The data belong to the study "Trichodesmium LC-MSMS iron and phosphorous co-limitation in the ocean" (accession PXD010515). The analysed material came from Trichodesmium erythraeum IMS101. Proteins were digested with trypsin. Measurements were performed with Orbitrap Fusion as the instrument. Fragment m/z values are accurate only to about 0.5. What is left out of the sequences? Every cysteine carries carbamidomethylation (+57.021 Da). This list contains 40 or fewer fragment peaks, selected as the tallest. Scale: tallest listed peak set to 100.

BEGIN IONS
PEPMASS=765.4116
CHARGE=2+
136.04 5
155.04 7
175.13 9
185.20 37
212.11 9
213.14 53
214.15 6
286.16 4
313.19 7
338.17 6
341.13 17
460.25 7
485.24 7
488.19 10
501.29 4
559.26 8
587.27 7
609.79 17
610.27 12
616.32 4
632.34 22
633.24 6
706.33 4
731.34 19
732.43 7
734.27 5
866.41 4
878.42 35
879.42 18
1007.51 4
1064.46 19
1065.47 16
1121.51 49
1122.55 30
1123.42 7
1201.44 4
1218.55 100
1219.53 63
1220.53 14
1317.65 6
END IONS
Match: VLVPGGEFVFFYR - confident, 99%
Mods: none
Calculated mass: 1528.8078 Da
Matched intensity: 79%
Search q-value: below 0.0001
Source protein: Methyltransferase small domain-containing protein (Tery_4387, Q10WJ8)
Protein positions: 186-198
Protein's organism: Trichodesmium erythraeum
Stretches of unproven order: V1-L2
Fragment assignments: 1218.55 (y10); 1219.53 (y10 13C); 213.14 (b2); 1121.51 (y9); 185.20 (a2); 878.42 (y6); 1122.55 (y9 13C); 632.34 (y4); 1064.46 (y8); 731.34 (y5); 879.42 (y6 13C); 609.79 (y10++); 1065.47 (y8 13C); 175.13 (y1); 485.24 (y3); 732.43 (y5 13C); 633.24 (y4 13C); 1317.65 (y11); 338.17 (y2); 136.04 (imm Y); 1007.51 (y7)